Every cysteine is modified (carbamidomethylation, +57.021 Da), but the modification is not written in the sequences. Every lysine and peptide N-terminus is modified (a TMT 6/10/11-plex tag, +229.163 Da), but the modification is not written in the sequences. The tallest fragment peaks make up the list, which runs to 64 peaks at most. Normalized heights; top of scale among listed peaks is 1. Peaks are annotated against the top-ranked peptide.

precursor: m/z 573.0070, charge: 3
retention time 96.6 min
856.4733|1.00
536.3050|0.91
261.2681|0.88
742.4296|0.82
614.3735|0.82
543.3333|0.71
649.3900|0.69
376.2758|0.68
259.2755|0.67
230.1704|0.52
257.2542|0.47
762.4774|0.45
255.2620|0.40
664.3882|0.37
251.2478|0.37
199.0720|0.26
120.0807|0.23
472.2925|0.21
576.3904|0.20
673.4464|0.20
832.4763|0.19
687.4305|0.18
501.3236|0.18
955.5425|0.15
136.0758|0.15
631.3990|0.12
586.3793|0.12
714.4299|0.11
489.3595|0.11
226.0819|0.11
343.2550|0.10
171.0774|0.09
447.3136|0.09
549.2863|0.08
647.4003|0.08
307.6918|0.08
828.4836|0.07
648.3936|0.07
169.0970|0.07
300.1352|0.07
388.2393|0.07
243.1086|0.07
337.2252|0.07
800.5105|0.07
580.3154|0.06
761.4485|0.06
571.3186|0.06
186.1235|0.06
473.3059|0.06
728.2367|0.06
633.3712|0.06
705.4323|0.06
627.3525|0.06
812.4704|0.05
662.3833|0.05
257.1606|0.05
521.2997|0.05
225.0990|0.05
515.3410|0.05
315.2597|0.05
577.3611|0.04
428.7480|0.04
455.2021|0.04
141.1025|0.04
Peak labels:
| m/z | ion |
|---|---|
| 376.2758 | y1 +K |
| 536.3050 | y2 +C |
| 649.3900 | y3 +L |
| 762.4774 | y4 +L |
| 343.2550 | b1 +L |
| 472.2925 | b2 +E |
| 543.3333 | b3 +A |
| 614.3735 | b4 +A |
| 742.4296 | b5 +Q |
| 856.4733 | b6 +N |
| 955.5425 | b7 +V |
| 315.2597 | a1 |
| 515.3410 | a3 |
| 586.3793 | a4 |
| 714.4299 | a5 |
| 828.4836 | a6 |
| 243.1086 | internal QN |
| 230.1704 | intact tag |
Possible peptides: {"LEAAQNVLLCK": "very high"}
Molecular formula: C70[13C]8H135N17[15N]2O21S
Theoretical neutral mass: 1716.0010 Da
Mass error: -1.0 ppm
Share of listed intensity explained: 52%
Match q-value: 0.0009
Protein: Mediator of RNA polymerase II transcription subunit 17 (Med17, Q8VCD5)
Location: 293-303
Observed mass: 1715.999 Da

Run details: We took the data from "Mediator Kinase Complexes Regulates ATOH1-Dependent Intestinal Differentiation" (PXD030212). This one is from Mus musculus. The study asks how the Mediator kinases CDK8 and CDK19 control intestinal secretory cell differentiation. Mouse small intestinal organoids lacking both kinases were compared with wild-type organoids by phospho-proteomics, and Mediator and SWI/SNF interactors were identified by immunoprecipitation (MED1, MED12, ARID1A, IgG controls). The one deposited run is a TMT-multiplexed mix of conditions. Sample details: material: small intestinal organoids. The enzyme used for digestion was trypsin. Data were collected on Orbitrap Exploris 480.